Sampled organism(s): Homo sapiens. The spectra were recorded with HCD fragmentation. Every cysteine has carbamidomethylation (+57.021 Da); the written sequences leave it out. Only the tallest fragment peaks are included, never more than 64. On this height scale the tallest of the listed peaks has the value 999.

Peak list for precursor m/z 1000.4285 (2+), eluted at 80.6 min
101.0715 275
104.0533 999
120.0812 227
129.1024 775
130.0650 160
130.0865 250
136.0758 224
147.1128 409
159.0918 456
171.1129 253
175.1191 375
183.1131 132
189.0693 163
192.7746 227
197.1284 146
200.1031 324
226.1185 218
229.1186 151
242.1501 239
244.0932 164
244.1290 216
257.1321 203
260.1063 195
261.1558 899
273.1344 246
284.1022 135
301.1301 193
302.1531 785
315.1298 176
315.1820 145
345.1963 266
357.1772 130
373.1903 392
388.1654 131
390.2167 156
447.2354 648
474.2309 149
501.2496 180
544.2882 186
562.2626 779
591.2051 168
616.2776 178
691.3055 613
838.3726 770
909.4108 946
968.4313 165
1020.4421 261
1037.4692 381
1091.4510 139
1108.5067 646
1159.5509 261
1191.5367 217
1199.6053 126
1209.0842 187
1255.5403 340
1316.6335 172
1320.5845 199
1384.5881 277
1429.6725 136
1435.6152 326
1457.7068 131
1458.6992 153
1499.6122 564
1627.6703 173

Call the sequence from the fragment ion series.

Precursor: m/z 1000.4285; charge: 2+; neutral mass: 1998.842 Da.

y series, C-terminal residue first, counted from water plus a proton (19.018):
y1 147.1128: +128.0950 = K
y2 261.1558: +114.0430 = N
y3 447.2354: +186.0796 = W
y4 562.2626: +115.0272 = D
y5 691.3055: +129.0429 = E
y6 838.3726: +147.0671 = F
y7 909.4108: +71.0382 = A
y8 1037.4692: +128.0584 = Q
y9 1108.5067: +71.0375 = A
y10 1255.5403: +147.0336 = M(+15.99)
y11 1384.5881: +129.0478 = E
y12 1499.6122: +115.0241 = D
y13 1627.6703: +128.0581 = Q
Interval from the last y ion to the full peptide (MH+): 372.18 = an unread stretch

Reading from the N-terminal end, the b series starts at a proton (1.007):
b2 171.1129: +170.1056 = a mass that would fit A + V, or G + L/I
b3 302.1531: +131.0402 = M
b4 373.1903: +71.0372 = A
b5 501.2496: +128.0593 = Q
b6 616.2776: +115.0280 = D
b? 1091.4510: +475.1734 = an unread stretch

That gives {170.1056}MAQDEM[Oxidation]AQAFEDWNK; these steps do not settle the rest.

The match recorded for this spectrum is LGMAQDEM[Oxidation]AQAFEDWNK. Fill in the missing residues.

- LG: calculated 170.106, observed 170.1056
Its calculated mass is 1998.845 Da, and the precursor gives 1998.842.

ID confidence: 0.99
Ion assignments:
- imm(Q), 101.0715
- imm(M), 104.0533
- imm(F), 120.0812
- y1-H2O, 129.1024
- y1-NH3, 130.0865
- y1, 147.1128
- imm(W), 159.0918
- b2, 171.1129
- internal GM, 189.0693
- internal AQ, 200.1031
- internal QD, 244.0932
- y2-NH3, 244.1290
- internal GMA, 260.1063
- y2, 261.1558
- internal WN-CO, 273.1344
- internal WN, 301.1301
- b3, 302.1531
- internal AQD, 315.1298
- a4, 345.1963
- b4, 373.1903
- internal GMAQ, 388.1654
- y3, 447.2354
- b5, 501.2496
- y4, 562.2626
- b6, 616.2776
- y5, 691.3055
- y6, 838.3726
- y7, 909.4108
- p-CH4SO++, 968.4313
- y8-NH3, 1020.4421
- y8, 1037.4692
- b10, 1091.4510
- y9, 1108.5067
- y10-CH4SO, 1191.5367
- y10, 1255.5403
- y11-CH4SO, 1320.5845
- y11, 1384.5881
- y12-CH4SO, 1435.6152
- y12, 1499.6122
- y13, 1627.6703